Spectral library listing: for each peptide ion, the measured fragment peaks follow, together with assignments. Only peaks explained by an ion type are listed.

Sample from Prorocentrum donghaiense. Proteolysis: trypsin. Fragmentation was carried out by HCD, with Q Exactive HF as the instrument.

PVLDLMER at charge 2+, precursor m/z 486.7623
> 102.0552,0.02 immonium E
> 104.0528,0.04 immonium M
> 169.1332,1.00 a2
> 175.1187,0.20 y1
> 197.1279,0.36 b2
> 229.1165,0.05 int LD
> 287.1335,0.02 y2-NH3
> 304.1601,0.02 y2
> 342.1995,0.02 int LDL
> 418.1749,0.02 y3-NH3
> 435.2007,0.02 y3
> 548.2852,0.27 y4
> 663.3089,0.18 y5
> 776.3953,0.49 y6
> 875.4627,0.21 y7
Probability correct: 0.99

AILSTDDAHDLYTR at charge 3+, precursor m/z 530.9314
> 110.0713,0.16 immonium H
> 112.0873,0.01 immonium R-NH3
> 136.0755,0.12 immonium Y
> 157.1333,1.00 a2
> 158.0923,0.03 y1-NH3
> 161.0920,0.02 int ST-CO
> 171.0759,0.03 int ST-H2O
> 173.1287,0.10 int LS-CO
> 175.1188,0.28 y1
> 183.1125,0.03 int LS-H2O
> 185.1283,0.39 b2
> 189.0868,0.03 int ST
> 199.1801,0.10 int IL-CO
> 201.1227,0.16 int LS
> 209.1038,0.02 int AH
> 217.0820,0.03 int TD
> 227.1750,0.02 int IL
> 253.0927,0.02 int HD
> 276.1652,0.05 y2
> 314.0998,0.02 int TDD-H2O
> 332.1090,0.03 int TDD
> 419.1388,0.03 int STDD
> 439.2303,0.06 y3
> 552.3147,0.16 y4
> 647.2933,0.02 y11^2
> 667.3396,0.20 y5
> 804.4039,0.17 y6
> 875.4398,0.08 y7
> 990.4617,0.07 y8
> 1105.4824,0.09 y9
> 1206.5322,0.03 y10
Probability correct: 0.99